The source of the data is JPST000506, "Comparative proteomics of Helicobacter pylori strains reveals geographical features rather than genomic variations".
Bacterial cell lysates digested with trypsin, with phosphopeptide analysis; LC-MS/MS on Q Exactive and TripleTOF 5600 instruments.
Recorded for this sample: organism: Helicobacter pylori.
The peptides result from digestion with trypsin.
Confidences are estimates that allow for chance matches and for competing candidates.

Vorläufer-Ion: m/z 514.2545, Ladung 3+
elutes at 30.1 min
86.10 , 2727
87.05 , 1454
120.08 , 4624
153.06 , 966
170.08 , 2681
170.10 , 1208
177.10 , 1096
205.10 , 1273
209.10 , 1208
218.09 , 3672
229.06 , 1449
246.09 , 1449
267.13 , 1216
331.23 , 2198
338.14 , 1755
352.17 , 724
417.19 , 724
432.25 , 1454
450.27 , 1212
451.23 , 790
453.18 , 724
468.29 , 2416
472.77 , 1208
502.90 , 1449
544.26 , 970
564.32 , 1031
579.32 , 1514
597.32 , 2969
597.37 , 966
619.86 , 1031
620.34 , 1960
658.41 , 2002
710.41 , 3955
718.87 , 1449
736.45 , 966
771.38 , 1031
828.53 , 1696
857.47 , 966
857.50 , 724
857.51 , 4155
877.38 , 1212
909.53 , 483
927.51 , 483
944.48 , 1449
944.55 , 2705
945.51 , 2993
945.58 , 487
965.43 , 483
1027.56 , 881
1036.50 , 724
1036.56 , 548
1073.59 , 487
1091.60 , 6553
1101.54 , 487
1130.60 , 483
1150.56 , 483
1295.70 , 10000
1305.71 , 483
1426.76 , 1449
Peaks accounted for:
* 468.29 = y4
* 597.32 = y5
* 710.41 = y6
* 857.50 = y7
* 472.77 = y8(2+)
* 1091.60 = y9
* 1295.70 = y11
* 246.09 = b2
* 579.32 = y5-18
* 1073.59 = y9-18
* 229.06 = b2-17
* 218.09 = a2
* 177.10 = int(GF-28)
* 205.10 = int(GF)
* 120.08 = F immonium
Putative peptide: NMGFFSFLEHALK (confidence 98%)
Mods: none; Formula: C73H105N17O18S; Precursor error: -8.3 ppm; Matched intensity: 43%; Bonds covered: 7 of 12; Stretches of unproven order: N1-M2, G3-F4, H10-K13